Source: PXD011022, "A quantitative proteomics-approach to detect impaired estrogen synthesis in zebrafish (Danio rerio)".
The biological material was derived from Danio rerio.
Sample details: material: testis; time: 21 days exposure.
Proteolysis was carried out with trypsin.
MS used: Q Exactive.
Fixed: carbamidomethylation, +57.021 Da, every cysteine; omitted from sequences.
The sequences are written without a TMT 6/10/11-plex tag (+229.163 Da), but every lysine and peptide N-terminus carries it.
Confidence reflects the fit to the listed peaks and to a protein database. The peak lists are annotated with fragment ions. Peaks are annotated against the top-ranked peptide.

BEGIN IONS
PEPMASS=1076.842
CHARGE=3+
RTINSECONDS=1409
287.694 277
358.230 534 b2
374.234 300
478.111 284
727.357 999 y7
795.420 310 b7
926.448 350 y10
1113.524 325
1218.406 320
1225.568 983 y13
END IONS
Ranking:
* GAP(+15.99)GPP(+15.99)GPSGPQGFTGPPGEP(+15.99)GEAGAPGPM(+15.99)GPR (0.35)
Observed mass: 3227.504 Da